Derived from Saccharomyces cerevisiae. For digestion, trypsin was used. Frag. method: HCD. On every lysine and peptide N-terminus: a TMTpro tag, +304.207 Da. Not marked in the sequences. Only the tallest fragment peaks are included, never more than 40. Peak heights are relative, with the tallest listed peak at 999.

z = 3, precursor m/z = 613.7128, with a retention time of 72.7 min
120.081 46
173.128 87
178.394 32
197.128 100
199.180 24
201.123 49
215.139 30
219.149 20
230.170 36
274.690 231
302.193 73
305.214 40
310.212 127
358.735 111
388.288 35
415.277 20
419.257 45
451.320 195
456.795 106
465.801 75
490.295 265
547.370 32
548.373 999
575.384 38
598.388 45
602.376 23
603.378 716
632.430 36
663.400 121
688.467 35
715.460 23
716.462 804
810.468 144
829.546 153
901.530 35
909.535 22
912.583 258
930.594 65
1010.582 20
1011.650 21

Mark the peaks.
451.320,y1
548.373,y2
274.690,y2^2+
663.400,y3
810.468,y4
909.535,y5
1010.582,y6
419.257,b1
490.295,b2
603.378,b3
716.462,b4
829.546,b5
930.594,b6
912.583,b6-H2O
1011.650,b7-H2O
575.384,a3
688.467,a4
173.128,internal TV-CO
197.128,internal IT-H2O
201.123,internal TV
215.139,internal IT
120.081,imm. F
305.214,tag ion

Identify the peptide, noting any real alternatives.
1. NALLITVFDPK [0.99]

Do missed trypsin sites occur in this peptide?
None were missed.

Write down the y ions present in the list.
y1, y2, y3, y4, y5 and y6.

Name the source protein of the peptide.
Ribosome-recycling factor, mitochondrial (RRF1, P38771), residues 106 to 116.